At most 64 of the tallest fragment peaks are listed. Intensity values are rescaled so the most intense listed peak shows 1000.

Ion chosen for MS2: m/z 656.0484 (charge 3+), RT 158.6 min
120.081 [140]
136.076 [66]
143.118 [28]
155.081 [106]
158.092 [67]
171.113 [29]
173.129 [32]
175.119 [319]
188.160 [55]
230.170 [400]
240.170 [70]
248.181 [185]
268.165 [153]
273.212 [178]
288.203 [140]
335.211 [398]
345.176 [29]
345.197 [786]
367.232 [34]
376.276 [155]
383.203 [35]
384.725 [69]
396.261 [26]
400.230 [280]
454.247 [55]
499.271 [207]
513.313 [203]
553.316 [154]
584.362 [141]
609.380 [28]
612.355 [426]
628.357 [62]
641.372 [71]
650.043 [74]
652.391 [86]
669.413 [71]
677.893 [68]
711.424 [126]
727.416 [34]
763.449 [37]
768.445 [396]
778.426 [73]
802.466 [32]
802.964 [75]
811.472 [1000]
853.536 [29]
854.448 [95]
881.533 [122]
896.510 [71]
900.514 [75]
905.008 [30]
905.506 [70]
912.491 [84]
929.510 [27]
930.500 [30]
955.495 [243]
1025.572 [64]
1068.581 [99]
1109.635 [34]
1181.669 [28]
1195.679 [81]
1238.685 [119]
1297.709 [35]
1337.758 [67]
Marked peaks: y1 at 175.12; y4 at 400.23; y5 at 513.31; y6 at 669.41; y6²⁺ at 335.21; y12²⁺ at 628.36; y13²⁺ at 677.89; y16²⁺ at 811.47; b1 at 345.20; b3 at 499.27; b4 at 612.36; b5 at 711.42; b6 at 768.45; b7 at 881.53; b11 at 1297.71; b12²⁺ at 727.42; b16²⁺ at 896.51; y1-NH3 at 158.09; y4-NH3 at 383.20; y6-NH3 at 652.39; y8-NH3 at 854.45; y9-NH3 at 955.50; y10-NH3 at 1068.58; y11-NH3 at 1181.67; y12-NH3 at 1238.69; y13-NH3 at 1337.76; y16-H2O²⁺ at 802.47; y16-NH3²⁺ at 802.96; a4 at 584.36; a7 at 853.54; p-H2O³⁺ at 650.04; internal-GI-CO at 143.12; internal-PG at 155.08; internal-GI at 171.11; internal-PGI at 268.17; internal-PGIV at 367.23; cleaved tag at 230.17
What it could be:
1) [TMT6plex]-DPGIVGLLTSDRLPAGR - very high
Modified residues: a TMT 6/10/11-plex tag on the N-terminus; Elemental formula: C83[13C]4H149N24[15N]O26; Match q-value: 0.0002; Taxon: Homo sapiens; Order taken from the database: P2-G3, L8-D11, P14-G16

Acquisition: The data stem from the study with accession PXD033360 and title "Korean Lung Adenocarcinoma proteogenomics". Derived from Homo sapiens. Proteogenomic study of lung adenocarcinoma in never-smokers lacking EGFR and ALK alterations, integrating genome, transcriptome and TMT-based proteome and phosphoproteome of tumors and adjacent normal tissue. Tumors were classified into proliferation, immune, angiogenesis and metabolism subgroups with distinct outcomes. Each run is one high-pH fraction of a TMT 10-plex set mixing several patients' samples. Conditions of this sample: material: lung tissue; clinical group: never-smoker lung adenocarcinoma without EGFR or ALK alteration; extract: tryptic peptides, high-pH reversed-phase fraction, global proteome; fraction: 10. Digestion protease: trypsin. Measured on Q Exactive (HCD).